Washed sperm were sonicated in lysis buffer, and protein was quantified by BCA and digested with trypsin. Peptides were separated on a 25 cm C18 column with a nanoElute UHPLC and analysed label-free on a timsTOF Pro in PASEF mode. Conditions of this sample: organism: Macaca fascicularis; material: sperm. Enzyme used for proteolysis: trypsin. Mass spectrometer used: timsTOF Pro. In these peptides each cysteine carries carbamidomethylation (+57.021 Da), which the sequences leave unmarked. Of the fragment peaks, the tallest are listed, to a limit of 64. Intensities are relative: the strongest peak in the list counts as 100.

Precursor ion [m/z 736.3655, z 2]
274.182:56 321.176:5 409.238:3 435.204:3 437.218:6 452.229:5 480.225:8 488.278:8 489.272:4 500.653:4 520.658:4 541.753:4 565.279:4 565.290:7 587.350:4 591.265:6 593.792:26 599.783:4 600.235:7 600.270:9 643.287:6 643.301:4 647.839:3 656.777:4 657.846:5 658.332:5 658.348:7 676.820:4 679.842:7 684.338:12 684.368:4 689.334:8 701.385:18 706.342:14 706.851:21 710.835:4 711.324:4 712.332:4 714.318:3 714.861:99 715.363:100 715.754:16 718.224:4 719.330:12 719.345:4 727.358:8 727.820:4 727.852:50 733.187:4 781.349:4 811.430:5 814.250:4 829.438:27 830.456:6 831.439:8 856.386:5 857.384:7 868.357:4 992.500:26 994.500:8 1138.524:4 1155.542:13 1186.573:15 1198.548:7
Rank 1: (carb)-NKGHYQNVVDVR 0.45; NK(carb)GHYQNVVDVR 0.30
The doubt is over which residue is modified.
Neutral mass: 1470.716 Da
Peak identities (best match): 274.182 y2, 452.229 a4, 480.225 b4, 488.278 y4, 565.290 y9++, 587.350 y5, 591.265 b10-NH3++, 593.792 y10++, 599.783 b10++, 643.301 b5, 657.846 y11++, 658.348 y11++ 13C, 684.368 y6-NH3, 701.385 y6, 727.358 precursor-H2O++, 727.852 precursor-NH3++, 811.430 y7-H2O, 829.438 y7, 868.357 b7-NH3, 992.500 y8, 1186.573 y10, 1198.548 b10